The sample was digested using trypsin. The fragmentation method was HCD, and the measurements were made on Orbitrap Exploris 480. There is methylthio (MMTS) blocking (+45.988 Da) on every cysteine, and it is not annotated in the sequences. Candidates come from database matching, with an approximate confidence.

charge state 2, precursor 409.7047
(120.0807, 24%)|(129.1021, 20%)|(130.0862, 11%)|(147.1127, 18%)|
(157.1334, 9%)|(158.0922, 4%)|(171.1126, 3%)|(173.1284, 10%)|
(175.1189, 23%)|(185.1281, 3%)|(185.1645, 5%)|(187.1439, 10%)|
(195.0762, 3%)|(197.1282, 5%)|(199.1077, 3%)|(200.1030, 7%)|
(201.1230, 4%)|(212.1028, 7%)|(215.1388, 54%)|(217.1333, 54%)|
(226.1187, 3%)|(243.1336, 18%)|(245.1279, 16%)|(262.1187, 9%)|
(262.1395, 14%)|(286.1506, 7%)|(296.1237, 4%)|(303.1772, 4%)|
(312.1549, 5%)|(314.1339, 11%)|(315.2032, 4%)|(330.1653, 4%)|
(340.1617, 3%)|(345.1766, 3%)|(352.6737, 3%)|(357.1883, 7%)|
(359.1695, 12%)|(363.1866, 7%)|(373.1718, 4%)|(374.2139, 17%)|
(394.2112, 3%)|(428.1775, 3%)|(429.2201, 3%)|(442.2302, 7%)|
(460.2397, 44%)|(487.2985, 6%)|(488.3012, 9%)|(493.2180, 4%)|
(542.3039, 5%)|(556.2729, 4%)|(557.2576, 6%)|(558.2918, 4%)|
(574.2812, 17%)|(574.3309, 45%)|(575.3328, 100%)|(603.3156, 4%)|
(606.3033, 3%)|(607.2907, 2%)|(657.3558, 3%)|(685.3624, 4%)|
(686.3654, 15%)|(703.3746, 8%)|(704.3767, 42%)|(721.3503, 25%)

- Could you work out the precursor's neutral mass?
  Evaluating 2 × (m/z − 1.00728) gives 817.395 Da.

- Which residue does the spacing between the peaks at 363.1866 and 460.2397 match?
  They sit 97.0531 apart, and that matches proline (P) (residue mass 97.0528).

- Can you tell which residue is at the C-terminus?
  It is lysine (K).

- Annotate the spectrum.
  y1 +K 147.1127
y2 +D 262.1395
y3 +T 363.1866
y4 +P 460.2397
y5 +N 574.2812
y6 +F 721.3503
b2 +PF 245.1279
b3 +N 359.1695
y1-H2O 129.1021
y1-NH3 130.0862
y3-H2O 345.1766
y4-H2O 442.2302
y5-H2O 556.2729
y5-NH3 557.2576
a2 217.1333
PTD-H2O internal 296.1237
PTD internal 314.1339
NPTD internal 428.1775
imm F 120.0807

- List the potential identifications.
  PFNPTDK
Conf.: almost certain

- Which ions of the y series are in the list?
  y1, y2, y3, y4, y5 and y6.

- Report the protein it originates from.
  Plasma membrane ATPase (AXG93_1731s1010, A0A176VW81), residues 569 to 575; it is shared, with other genes numbering 10.